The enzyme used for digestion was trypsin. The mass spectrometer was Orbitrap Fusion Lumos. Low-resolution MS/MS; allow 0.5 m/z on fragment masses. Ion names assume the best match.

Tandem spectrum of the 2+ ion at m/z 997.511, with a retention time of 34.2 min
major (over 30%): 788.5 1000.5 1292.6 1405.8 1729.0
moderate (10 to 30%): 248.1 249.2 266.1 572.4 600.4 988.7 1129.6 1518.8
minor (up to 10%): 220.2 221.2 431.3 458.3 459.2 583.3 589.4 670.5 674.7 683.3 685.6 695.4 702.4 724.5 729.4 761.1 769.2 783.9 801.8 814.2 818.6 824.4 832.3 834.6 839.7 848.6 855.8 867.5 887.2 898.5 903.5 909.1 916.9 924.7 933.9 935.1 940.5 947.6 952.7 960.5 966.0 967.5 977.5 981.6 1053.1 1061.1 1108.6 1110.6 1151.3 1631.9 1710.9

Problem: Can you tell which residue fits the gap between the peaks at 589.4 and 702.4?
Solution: A difference of 113.0 is observed; it matches leucine or isoleucine (L/I), residue mass 113.1.

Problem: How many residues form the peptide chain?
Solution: Residues: 18.

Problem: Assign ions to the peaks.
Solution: 248.1 is b2-H2O | 249.2 is b2-NH3 | 266.1 is b2 | 458.3 is b4-H2O | 459.2 is b4-NH3 | 572.4 is b5-NH3 | 583.3 is y6-NH3 | 589.4 is b5 | 600.4 is y6 | 702.4 is b6 | 788.5 is y8 | 848.6 is b7-NH3 | 903.5 is y9 | 977.5 is b8-NH3 | 988.7 is p-H2O 2+ | 1000.5 is y10 | 1129.6 is y11 | 1292.6 is y12 | 1405.8 is y13 | 1518.8 is y14 | 1631.9 is y15 | 1710.9 is y16-H2O | 1729.0 is y16

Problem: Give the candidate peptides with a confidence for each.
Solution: QHPILLYEPDGMPGTLGR
Confidence: 99%